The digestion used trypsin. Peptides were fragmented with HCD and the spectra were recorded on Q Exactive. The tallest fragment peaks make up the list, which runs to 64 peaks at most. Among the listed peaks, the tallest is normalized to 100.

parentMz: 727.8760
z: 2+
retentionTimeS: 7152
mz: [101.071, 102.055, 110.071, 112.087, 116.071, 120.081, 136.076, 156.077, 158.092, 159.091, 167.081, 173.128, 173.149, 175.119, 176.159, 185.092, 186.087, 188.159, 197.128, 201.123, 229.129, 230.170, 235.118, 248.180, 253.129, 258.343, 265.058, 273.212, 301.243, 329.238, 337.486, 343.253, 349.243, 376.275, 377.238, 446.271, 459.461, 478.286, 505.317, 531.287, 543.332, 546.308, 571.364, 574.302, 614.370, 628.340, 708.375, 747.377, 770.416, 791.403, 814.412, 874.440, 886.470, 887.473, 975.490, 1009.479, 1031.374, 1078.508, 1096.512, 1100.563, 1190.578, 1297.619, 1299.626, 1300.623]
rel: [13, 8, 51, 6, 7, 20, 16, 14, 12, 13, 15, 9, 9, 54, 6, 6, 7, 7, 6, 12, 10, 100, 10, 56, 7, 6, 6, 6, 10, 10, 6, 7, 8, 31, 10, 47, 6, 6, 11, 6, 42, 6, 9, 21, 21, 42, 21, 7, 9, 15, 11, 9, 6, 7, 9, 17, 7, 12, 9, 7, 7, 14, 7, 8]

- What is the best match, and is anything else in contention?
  {"[TMT6plex]-FTTEWDSLAR": 0.99}

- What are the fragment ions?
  {"y1": 175.12, "y4": 446.27, "y6": 747.38, "y9": 1078.51, "b1": 377.24, "b2": 478.29, "b4": 708.38, "b6": 1009.48, "b7": 1096.51, "y1-17": 158.09, "y2-17": 229.13, "a1": 349.24, "Imm-E": 102.06, "Imm-R-17": 112.09, "Imm-F": 120.08, "Imm-W": 159.09, "tag ion": 230.17}

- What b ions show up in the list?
  b1, b2, b4, b6 and b7.

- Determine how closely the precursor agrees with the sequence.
  The calculated value is m/z 727.8775, and the resulting error is -2.1 ppm.